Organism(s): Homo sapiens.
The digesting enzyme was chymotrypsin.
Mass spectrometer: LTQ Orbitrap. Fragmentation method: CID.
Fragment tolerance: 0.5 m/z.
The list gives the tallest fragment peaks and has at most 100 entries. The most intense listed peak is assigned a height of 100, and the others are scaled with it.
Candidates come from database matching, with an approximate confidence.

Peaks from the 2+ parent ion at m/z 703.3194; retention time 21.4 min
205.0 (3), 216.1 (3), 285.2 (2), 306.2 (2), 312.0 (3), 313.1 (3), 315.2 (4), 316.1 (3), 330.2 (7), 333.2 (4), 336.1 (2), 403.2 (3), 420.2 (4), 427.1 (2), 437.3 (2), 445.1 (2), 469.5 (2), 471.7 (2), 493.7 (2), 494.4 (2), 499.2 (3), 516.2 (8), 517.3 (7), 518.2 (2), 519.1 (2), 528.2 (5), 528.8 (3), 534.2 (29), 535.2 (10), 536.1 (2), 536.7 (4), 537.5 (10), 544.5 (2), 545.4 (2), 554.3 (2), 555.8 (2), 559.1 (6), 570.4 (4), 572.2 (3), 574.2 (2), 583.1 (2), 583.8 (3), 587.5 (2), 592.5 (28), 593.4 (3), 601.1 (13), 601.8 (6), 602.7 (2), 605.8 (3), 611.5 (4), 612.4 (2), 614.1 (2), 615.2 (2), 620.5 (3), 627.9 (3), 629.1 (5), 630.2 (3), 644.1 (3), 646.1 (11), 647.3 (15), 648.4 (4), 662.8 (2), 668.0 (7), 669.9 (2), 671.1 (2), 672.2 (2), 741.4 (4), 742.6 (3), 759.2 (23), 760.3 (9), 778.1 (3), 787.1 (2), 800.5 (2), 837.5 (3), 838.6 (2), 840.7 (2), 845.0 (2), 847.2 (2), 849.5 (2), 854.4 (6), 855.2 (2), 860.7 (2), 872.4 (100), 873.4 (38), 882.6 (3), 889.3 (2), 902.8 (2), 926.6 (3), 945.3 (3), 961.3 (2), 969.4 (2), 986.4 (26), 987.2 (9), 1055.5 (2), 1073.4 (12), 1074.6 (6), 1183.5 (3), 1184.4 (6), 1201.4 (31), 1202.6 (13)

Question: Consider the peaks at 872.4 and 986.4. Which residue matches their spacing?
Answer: They sit 114.0 apart, and that matches asparagine (N) (residue mass 114.0).

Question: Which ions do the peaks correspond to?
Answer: y(1)+ at 205.0; y(2)+ at 333.2; y(3)+ at 420.2; b(3)-H2O+ at 427.1; b(3)+ at 445.1; y(4)-H2O+ at 516.2; y(4)+ at 534.2; y(4)+ isotope at 535.2; b(10)++ at 537.5; b(5)+ at 559.1; b(11)++ at 601.1; b(6)+ at 646.1; y(5)+ at 647.3; y(5)+ isotope at 648.4; b(7)+ at 759.2; y(6)+ at 760.3; b(8)-H2O+ at 854.4; b(8)-H2O+ isotope at 855.2; b(8)+ at 872.4; b(8)+ isotope at 873.4; b(9)-NH3+ at 969.4; b(9)+ at 986.4; b(9)+ isotope at 987.2; b(10)+ at 1073.4; b(10)+ isotope at 1074.6; b(11)-H2O+ at 1183.5; b(11)-NH3+ at 1184.4; b(11)+ at 1201.4; b(11)+ isotope at 1202.6

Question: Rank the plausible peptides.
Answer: HFC[+57.0215]GGSLINSQW
Reliability: 99%

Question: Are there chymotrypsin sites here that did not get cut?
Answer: The enzyme failed to cut after F2 and L7, giving a count of 2.

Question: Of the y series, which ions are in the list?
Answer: y1, y2, y3, y4, y5 and y6.